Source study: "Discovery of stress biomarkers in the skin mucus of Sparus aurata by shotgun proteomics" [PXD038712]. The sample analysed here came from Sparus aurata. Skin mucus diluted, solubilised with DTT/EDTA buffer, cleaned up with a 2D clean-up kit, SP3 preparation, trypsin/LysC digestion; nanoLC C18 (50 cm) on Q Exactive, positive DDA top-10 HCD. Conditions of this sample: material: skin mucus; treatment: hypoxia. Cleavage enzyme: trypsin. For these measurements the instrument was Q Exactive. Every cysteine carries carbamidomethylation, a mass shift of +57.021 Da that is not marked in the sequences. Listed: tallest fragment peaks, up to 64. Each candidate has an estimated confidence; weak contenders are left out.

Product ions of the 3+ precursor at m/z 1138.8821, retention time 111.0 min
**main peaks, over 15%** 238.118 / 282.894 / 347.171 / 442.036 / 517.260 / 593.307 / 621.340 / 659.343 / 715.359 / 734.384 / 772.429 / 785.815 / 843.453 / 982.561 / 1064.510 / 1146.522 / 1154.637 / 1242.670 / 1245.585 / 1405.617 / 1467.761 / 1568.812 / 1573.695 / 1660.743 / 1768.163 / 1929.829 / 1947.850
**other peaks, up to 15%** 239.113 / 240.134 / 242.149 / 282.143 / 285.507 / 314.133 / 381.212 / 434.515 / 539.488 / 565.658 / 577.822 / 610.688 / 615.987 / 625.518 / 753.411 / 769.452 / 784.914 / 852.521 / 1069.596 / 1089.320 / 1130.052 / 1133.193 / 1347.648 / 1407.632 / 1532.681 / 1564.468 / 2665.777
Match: AFQFVETHGEVCPASWTPESPTIKPTPEGSK
Probability correct: 0.90
Modifications: only the fixed ones
Theoretical neutral mass: 3413.6238 Da
Precursor mass error: +0.2 ppm
Explained intensity: 55%
Bond coverage: 14 of 30
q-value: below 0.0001
Taxon: Sparus aurata
Measured neutral mass: 3413.624 Da
Residues the ladder does not order: A1-Q3, F4-V5, E6-E10, P13-A14, P18-E19, P21-I23, P25-T26, P27-K31
Peaks accounted for: 239.11 int(TH) | 314.13 int(PES) | 347.17 b3 | 517.26 y5 | 577.82 y11++ | 593.31 b5 | 621.34 y12++ | 715.36 y7 | 734.38 y14++ | 784.91 y15++ | 843.45 y8 | 1133.19 precursor-NH3+++ | 1146.52 b10 | 1154.64 y11 | 1245.59 b11 | 1405.62 b12 | 1467.76 y14 | 1568.81 y15 | 1573.70 b14 | 1660.74 b15 | 1947.85 b17